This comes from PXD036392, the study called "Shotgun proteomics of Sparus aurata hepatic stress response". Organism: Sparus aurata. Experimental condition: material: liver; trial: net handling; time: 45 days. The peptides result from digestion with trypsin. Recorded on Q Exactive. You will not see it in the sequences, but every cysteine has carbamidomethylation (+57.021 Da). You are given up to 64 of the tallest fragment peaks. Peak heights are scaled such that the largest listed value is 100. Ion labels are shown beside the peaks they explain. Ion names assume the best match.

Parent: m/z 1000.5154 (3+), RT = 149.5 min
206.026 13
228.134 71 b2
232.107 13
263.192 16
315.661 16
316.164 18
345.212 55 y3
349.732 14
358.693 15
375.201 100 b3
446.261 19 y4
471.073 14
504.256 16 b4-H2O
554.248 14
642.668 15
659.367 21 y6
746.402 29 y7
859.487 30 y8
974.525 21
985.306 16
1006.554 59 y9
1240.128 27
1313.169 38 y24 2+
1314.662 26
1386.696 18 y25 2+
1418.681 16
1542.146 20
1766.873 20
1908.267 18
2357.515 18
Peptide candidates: {"NLFFSTDIDSAIRDADLVFISVNTPTK": "90%"}
Chemical formula: C135H211N33O44; Calculated monoisotopic mass: 2998.5288 Da; Share of listed intensity explained: 58%; Bonds covered: 8 of 26; Protein: UDP-glucose 6-dehydrogenase (UGDH, A0A671TG35); Observed mass: 2998.524 Da